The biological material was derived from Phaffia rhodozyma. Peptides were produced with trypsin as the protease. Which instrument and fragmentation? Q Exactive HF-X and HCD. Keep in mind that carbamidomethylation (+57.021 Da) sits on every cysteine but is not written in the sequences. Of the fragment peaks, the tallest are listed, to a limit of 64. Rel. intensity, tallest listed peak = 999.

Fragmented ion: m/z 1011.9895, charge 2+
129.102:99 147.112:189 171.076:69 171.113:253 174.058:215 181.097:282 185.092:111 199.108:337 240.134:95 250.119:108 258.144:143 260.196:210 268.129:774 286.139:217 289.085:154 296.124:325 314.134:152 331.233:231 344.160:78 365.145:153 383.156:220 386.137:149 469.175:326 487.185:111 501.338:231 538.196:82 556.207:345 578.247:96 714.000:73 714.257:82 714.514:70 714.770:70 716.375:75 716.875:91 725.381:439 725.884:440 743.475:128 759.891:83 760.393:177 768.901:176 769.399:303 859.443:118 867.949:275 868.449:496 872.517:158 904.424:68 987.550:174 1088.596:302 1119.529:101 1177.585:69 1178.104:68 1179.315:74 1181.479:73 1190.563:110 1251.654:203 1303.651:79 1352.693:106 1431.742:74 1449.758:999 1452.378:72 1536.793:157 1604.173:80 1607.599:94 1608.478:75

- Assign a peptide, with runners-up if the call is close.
  [Acetyl]-MDPTSPTYTDEK[GG]GLALK
How sure: 0.99

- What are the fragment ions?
  147.112 [y1], 260.196 [y2], 331.233 [y3], 501.338 [y5], 743.475 [y6], 872.517 [y7], 987.550 [y8], 1088.596 [y9], 1251.654 [y10], 1352.693 [y11], 1449.758 [y12], 725.381 [y12(2+)], 1536.793 [y13], 768.901 [y13(2+)], 867.949 [y15(2+)], 174.058 [b1], 289.085 [b2], 386.137 [b3], 487.185 [b4], 129.102 [y1-18], 1431.742 [y12-18], 716.375 [y12-18(2+)], 716.875 [y12-17(2+)], 759.891 [y13-18(2+)], 859.443 [y15-17(2+)], 469.175 [b4-18], 556.207 [b5-18], 171.113 [int(GL)], 181.097 [int(PT-18)], 185.092 [int(SP)], 199.108 [int(PT)], 268.129 [int(PTS-18)], 286.139 [int(PTS)], 296.124 [int(DPT-18)], 314.134 [int(DPT)], 578.247 [int(PTYTD)], 725.884 [y12(2+) isotope], 769.399 [y13(2+) isotope], 868.449 [y15(2+) isotope]

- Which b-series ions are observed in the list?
  b1, b2, b3 and b4.

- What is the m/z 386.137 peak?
  That's b3 at m/z 386.137, in other words the first 3 residues (MDP), charge 1+.